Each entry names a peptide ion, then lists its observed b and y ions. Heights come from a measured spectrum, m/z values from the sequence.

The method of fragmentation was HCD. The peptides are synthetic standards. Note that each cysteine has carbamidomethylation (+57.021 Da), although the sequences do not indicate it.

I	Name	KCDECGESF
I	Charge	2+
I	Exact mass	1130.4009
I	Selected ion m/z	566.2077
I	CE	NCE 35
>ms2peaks
166.086 ... 100 = y1
253.118 ... 80 = y2
289.133 ... 6 = b2
404.160 ... 9 = b3
483.668 ... 2 = b8^2
533.202 ... 8 = b4
693.233 ... 10 = b5
750.255 ... 14 = b6
879.297 ... 25 = b7
966.329 ... 10 = b8
END

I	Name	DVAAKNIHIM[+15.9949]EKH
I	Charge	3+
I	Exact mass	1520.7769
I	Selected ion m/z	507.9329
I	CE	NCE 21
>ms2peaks
156.077 ... 67 = y1
215.103 ... 17 = b2
284.172 ... 4 = y2
286.140 ... 7 = b3
337.171 ... 3 = y5^2
357.177 ... 3 = b4
405.700 ... 1 = y6^2
425.233 ... 9 = b8^2
462.242 ... 1 = y7^2
481.775 ... 3 = b9^2
519.263 ... 6 = y8^2
555.292 ... 2 = b10^2
560.250 ... 4 = y4
583.311 ... 10 = y9^2
618.830 ... 19 = y10^2
619.814 ... 14 = b11^2
654.348 ... 64 = y11^2
673.334 ... 4 = y5
683.861 ... 100 = b12^2
712.399 ... 2 = b7
849.458 ... 2 = b8
962.542 ... 1 = b9
END

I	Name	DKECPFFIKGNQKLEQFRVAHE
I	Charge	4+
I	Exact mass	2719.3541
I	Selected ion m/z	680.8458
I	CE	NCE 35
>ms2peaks
148.060 ... 77 = y1
244.129 ... 77 = b2
267.105 ... 13 = b4^2
285.119 ... 100 = y2
315.631 ... 4 = b5^2
356.156 ... 39 = y3
373.172 ... 78 = b3
379.701 ... 4 = y6^2
389.165 ... 9 = b6^2
443.730 ... 9 = y7^2
455.225 ... 12 = y4
462.700 ... 4 = b7^2
500.264 ... 6 = y12^3
508.251 ... 9 = y8^2
519.271 ... 14 = y13^3
533.202 ... 48 = b4
561.969 ... 32 = y14^3
564.793 ... 14 = y9^2
569.296 ... 5 = b14^3
599.664 ... 10 = y15^3
611.326 ... 21 = y5
628.841 ... 23 = y10^2
630.255 ... 9 = b5
648.687 ... 13 = y16^3
692.870 ... 9 = y11^2
697.709 ... 13 = y17^3
730.060 ... 61 = y18^3
749.892 ... 14 = y12^2
758.394 ... 30 = y6
777.324 ... 22 = b6
778.402 ... 99 = y13^2
783.404 ... 27 = y19^3
812.755 ... 5 = b20^3
826.418 ... 13 = y20^3
842.450 ... 86 = y14^2
886.453 ... 38 = y7
898.992 ... 42 = y15^2
924.392 ... 21 = b7
972.526 ... 35 = y16^2
1015.496 ... 43 = y8
1037.476 ... 10 = b8
1046.060 ... 16 = y17^2
1094.587 ... 23 = y18^2
1128.580 ... 42 = y9
1256.675 ... 9 = y10
END

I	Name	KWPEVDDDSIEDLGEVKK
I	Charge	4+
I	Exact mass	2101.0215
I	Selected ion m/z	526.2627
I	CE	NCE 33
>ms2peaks
147.113 ... 18 = y1
271.142 ... 4 = b4^2
275.208 ... 23 = y2
280.674 ... 3 = y5^2
315.182 ... 22 = b2
337.216 ... 6 = y6^2
344.197 ... 2 = y9^3
374.276 ... 18 = y3
378.190 ... 2 = b6^2
394.729 ... 5 = y7^2
412.234 ... 13 = b3
459.251 ... 17 = y8^2
503.319 ... 7 = y4
515.793 ... 20 = y9^2
541.277 ... 100 = b4
559.309 ... 29 = y10^2
560.340 ... 43 = y5
616.822 ... 25 = y11^2
640.345 ... 18 = b5
673.424 ... 28 = y6
674.336 ... 22 = y12^2
731.849 ... 37 = y13^2
755.372 ... 7 = b6
781.383 ... 3 = y14^2
788.451 ... 33 = y7
870.399 ... 2 = b7
917.494 ... 64 = y8
985.426 ... 2 = b8
1030.578 ... 9 = y9
1072.458 ... 2 = b9
1117.610 ... 5 = y10
1232.637 ... 1 = y11
END

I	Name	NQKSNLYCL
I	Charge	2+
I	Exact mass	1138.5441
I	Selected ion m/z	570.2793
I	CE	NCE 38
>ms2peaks
132.102 ... 30 = y1
243.109 ... 25 = b2
292.133 ... 100 = y2
343.185 ... 3 = b6^2
371.204 ... 4 = b3
455.196 ... 3 = y3
458.236 ... 6 = b4
572.279 ... 20 = b5
685.363 ... 41 = b6
848.426 ... 10 = b7
897.450 ... 7 = y7
END